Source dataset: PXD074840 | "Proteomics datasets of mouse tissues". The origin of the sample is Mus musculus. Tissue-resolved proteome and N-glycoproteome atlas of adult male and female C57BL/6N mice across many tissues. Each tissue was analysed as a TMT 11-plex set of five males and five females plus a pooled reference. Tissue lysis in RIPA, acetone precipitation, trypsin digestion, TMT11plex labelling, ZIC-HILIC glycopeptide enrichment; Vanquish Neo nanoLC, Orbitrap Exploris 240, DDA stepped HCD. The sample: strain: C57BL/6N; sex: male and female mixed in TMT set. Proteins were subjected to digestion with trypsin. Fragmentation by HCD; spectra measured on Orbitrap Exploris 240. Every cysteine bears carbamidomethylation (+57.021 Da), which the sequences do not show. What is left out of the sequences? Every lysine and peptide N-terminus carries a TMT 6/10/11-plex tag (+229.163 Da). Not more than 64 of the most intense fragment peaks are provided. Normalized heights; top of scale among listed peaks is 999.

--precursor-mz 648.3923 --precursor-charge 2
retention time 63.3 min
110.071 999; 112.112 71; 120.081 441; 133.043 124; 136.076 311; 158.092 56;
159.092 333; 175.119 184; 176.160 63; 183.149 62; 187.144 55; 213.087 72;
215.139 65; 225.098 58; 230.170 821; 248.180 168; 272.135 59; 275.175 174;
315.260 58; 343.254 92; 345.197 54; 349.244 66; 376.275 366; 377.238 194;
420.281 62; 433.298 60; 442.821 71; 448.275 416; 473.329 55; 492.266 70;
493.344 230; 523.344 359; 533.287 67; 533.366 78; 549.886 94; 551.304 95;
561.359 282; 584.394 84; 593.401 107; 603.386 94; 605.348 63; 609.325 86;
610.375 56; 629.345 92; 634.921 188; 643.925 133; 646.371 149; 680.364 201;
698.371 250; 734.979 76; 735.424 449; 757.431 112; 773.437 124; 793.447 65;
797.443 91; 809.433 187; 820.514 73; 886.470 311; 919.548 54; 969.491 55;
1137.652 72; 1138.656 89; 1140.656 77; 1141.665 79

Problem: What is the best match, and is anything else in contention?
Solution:
- FAIPDFK, probability 95%

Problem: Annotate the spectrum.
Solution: y1 376.28, y2 523.34, y4 735.42, y6 919.55, b1 377.24, b2 448.28, b3 561.36, b5 773.44, a1 349.24, a2 420.28, a3 533.37, imm. F 120.08, cleaved tag 230.17

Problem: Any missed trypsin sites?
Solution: No site was missed.

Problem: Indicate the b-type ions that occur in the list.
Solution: b1, b2, b3 and b5.